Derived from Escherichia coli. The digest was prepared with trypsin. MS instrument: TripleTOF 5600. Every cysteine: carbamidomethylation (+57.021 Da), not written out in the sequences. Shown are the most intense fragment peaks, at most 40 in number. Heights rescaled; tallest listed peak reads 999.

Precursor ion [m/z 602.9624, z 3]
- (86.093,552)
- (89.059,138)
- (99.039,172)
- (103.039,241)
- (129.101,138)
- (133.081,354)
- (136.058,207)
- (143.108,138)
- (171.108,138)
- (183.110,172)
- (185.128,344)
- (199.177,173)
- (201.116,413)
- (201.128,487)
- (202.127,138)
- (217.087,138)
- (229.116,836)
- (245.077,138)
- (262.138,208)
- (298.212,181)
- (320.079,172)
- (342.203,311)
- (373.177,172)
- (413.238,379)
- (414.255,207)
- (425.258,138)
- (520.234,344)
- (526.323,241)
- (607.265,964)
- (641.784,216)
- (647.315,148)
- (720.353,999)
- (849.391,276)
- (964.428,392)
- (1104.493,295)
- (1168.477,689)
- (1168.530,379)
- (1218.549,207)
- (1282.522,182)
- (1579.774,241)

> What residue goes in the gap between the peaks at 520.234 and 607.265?
Gap 87.031: serine (S), residue mass 87.032.

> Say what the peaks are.
y2 +DK = 262.14, y4 +EE = 520.23, y5 +S = 607.27, y6 +L = 720.35, y7 +E = 849.39, y8 +D = 964.43, y10 +GM(+15.99) = 1168.48, b2 +DI = 229.12, b3 +I = 342.20, b4 +A = 413.24, b5 +I = 526.32, y3-H2O = 373.18, a2 = 201.13, int DE = 245.08, int IIA = 298.21

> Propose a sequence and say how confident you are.
1) DIIAILGM(+15.99)DELSEEDK (99%)

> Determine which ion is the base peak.
Peak at m/z 720.353, assigned y6: the last 6 residues (LSEEDK), charge 1+.